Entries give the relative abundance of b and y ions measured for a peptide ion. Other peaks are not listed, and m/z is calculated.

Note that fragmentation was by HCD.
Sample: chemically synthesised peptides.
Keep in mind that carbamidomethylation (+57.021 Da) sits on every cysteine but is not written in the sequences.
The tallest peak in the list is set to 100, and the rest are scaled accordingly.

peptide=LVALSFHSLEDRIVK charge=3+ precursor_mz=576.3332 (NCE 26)
<pre>
m/z 213.160 (14) b2+
m/z 284.197 (4) b3+
m/z 515.366 (1) y4+
m/z 622.343 (2) y10++
m/z 665.859 (11) y11++
m/z 684.867 (4) b12++
m/z 722.401 (12) y12++
m/z 757.920 (100) y13++
m/z 807.454 (12) y14++
m/z 959.552 (2) y8+
</pre>

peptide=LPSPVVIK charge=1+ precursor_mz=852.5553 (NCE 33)
<pre>
m/z 147.113 (10) y1+
m/z 211.144 (16) b2+
m/z 260.197 (14) y2+
m/z 298.176 (20) b3+
m/z 359.265 (27) y3+
m/z 395.229 (8) b4+
m/z 494.297 (47) b5+
m/z 555.386 (72) y5+
m/z 593.366 (100) b6+
m/z 642.419 (17) y6+
m/z 706.450 (21) b7+
m/z 739.471 (30) y7+
</pre>

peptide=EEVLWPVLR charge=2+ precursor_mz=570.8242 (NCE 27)
<pre>
m/z 175.119 (2) y1+
m/z 259.092 (23) b2+
m/z 288.203 (1) y2+
m/z 335.705 (6) y5++
m/z 358.161 (21) b3+
m/z 387.271 (2) y3+
m/z 392.247 (1) y6++
m/z 471.245 (6) b4+
m/z 484.324 (100) y4+
m/z 657.324 (3) b5+
m/z 670.404 (63) y5+
m/z 783.488 (35) y6+
m/z 882.556 (18) y7+
</pre>

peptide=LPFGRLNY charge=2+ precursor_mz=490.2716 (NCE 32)
<pre>
m/z 182.081 (4) y1+
m/z 211.144 (6) b2+
m/z 296.124 (1) y2+
m/z 433.730 (79) y7++
m/z 571.335 (2) b5+
m/z 622.331 (43) y5+
m/z 769.399 (100) y6+
m/z 798.462 (2) b7+
m/z 866.452 (38) y7+
</pre>

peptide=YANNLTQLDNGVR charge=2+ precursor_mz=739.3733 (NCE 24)
<pre>
m/z 175.119 (7) y1+
m/z 235.108 (10) b2+
m/z 274.187 (2) y2+
m/z 331.209 (6) y3+
m/z 349.151 (9) b3+
m/z 445.252 (13) y4+
m/z 463.194 (12) b4+
m/z 560.279 (22) y5+
m/z 576.278 (23) b5+
m/z 622.323 (10) y11++
m/z 657.842 (4) y12++
m/z 673.363 (27) y6+
m/z 677.325 (4) b6+
m/z 801.421 (33) y7+
m/z 805.384 (3) b7+
m/z 902.469 (100) y8+
m/z 918.468 (3) b8+
m/z 1015.553 (20) y9+
m/z 1033.495 (2) b9+
m/z 1129.596 (13) y10+
m/z 1243.639 (8) y11+
m/z 1314.676 (1) y12+
</pre>

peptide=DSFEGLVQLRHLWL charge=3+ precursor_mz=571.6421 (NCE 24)
<pre>
m/z 132.102 (20) y1+
m/z 203.066 (22) b2+
m/z 318.181 (5) y2+
m/z 350.135 (5) b3+
m/z 479.177 (5) b4+
m/z 483.288 (3) y7++
m/z 532.822 (7) y8++
m/z 589.364 (7) y9++
m/z 617.875 (88) y10++
m/z 682.396 (97) y11++
m/z 724.425 (3) y5+
m/z 755.930 (100) y12++
m/z 799.446 (3) y13++
</pre>

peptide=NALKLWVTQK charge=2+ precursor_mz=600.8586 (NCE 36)
<pre>
m/z 147.113 (45) y1+
m/z 186.087 (100) b2+
m/z 275.171 (21) y2+
m/z 299.171 (73) b3+
m/z 376.219 (88) y3+
m/z 427.266 (9) b4+
m/z 451.777 (13) y7++
m/z 475.287 (42) y4+
m/z 508.319 (7) y8++
m/z 540.350 (28) b5+
m/z 543.837 (3) y9++
m/z 661.367 (66) y5+
m/z 726.430 (19) b6+
m/z 774.451 (93) y6+
m/z 825.498 (14) b7+
m/z 902.546 (70) y7+
m/z 926.546 (3) b8+
m/z 1015.630 (25) y8+
</pre>